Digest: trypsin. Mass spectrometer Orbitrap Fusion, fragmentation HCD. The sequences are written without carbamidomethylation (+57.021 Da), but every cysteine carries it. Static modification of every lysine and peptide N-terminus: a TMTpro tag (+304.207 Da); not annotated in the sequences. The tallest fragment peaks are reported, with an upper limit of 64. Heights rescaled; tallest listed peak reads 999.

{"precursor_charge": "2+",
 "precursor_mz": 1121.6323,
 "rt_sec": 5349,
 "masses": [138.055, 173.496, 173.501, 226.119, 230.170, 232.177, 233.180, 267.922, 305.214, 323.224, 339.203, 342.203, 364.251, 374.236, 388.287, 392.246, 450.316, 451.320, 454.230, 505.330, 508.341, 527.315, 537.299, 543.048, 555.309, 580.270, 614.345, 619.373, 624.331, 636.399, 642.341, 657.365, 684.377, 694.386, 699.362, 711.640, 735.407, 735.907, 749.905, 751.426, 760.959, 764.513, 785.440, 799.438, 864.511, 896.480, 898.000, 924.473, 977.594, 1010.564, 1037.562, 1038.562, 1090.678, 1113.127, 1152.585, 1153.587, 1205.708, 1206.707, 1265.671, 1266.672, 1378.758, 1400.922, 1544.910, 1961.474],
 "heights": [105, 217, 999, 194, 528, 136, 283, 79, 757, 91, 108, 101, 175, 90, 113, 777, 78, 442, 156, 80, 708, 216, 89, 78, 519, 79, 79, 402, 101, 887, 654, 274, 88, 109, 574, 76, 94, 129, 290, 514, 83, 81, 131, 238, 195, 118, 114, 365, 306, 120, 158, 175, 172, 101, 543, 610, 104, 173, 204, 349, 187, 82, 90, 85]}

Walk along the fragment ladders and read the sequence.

Neutral precursor mass: 2241.250 Da, from m/z 1121.6323 at charge 2+.

y ladder, read from the C-terminal end, beginning with water plus a proton (19.018):
y1 451.320: +432.302 = K(+304.21)
y2 508.341: +57.021 = G
y3 636.399: +128.058 = Q
y4 751.426: +115.027 = D
y5 864.511: +113.085 = L/I
y6 977.594: +113.083 = L/I
y7 1090.678: +113.084 = L/I
y8 1205.708: +115.030 = D
From: last y ion; to: whole peptide (MH+); difference: 1036.55 = an unread stretch

Series: b; read from: N-terminus; start: a proton (1.007):
b1 392.246: +391.239 = S with the terminal +304.21
b2 555.309: +163.063 = Y
b3 642.341: +87.032 = S
b4 699.362: +57.021 = G
b6 924.473: +225.111 = perhaps P + Q (order unknown)
b7 1037.562: +113.089 = L/I
b8 1152.585: +115.023 = D
b9 1265.671: +113.086 = L/I
b10 1378.758: +113.087 = L/I

The steps fix SYSG[225.111]LDLLLDQGK, where a mass stands for residues that they leave open. Each L may be isoleucine.

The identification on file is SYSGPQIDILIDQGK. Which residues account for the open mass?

Gap 225.111 -> PQ (225.111)
The peptide's calculated mass is 2241.250 Da.

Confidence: 0.99
Ion assignments: 226.12: internal PQ; 305.21: whole tag; 339.20: internal PQI; 342.20: internal IDI; 364.25: a1; 392.25: b1; 451.32: y1; 454.23: internal PQID; 508.34: y2; 527.32: a2; 537.30: b2-H2O; 555.31: b2; 614.35: a3; 619.37: y3-NH3; 624.33: b3-H2O; 636.40: y3; 642.34: b3; 699.36: b4; 751.43: y4; 864.51: y5; 896.48: a6; 924.47: b6; 977.59: y6; 1037.56: b7; 1038.56: b7 13C; 1090.68: y7; 1113.13: parent-NH3^2+; 1152.59: b8; 1153.59: b8 13C; 1205.71: y8; 1265.67: b9; 1378.76: b10